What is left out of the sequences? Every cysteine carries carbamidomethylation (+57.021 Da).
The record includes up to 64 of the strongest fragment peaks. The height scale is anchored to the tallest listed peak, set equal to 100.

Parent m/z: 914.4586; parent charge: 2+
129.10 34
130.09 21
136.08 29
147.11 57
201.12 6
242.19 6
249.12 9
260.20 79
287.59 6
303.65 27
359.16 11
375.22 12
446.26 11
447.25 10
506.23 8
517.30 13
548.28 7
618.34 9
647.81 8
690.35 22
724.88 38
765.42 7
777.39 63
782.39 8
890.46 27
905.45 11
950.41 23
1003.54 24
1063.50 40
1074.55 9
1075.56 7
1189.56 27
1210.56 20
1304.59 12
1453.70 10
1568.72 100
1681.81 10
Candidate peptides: {"YTN[Deamidated]DRGELIFTAADIK": "secure, 98%"}
PTMs: deamidation on N3 | Molecular formula: C81H126N20O28 | Calculated mass: 1826.9050 Da | Bonds covered: 10 of 15 | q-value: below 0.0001 | Observed mass: 1826.903 Da
Ions assigned: 129.10: y1-H2O, 130.09: y1-NH3, 136.08: imm Y, 147.11: y1, 242.19: y2-H2O, 249.12: int(FT), 260.20: y2, 359.16: int(TAAD), 375.22: y3, 446.26: y4, 517.30: y5, 618.34: y6, 647.81: b11-NH3++, 724.88: y13++, 765.42: y7, 782.39: y14++, 905.45: p-H2O++, 950.41: b8, 1063.50: b9, 1210.56: b10, 1453.70: b13, 1568.72: b14, 1681.81: b15

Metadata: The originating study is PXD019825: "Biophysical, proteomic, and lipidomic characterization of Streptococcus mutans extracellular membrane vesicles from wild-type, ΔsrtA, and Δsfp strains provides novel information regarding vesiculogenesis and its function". The biological source of the sample is Streptococcus mutans serotype C. Recorded for this sample: material: cytoplasmic membrane; medium: Terleckyj defined medium; genotype: srtA deletion. The peptides result from digestion with trypsin. The peptides were measured on Q Exactive HF.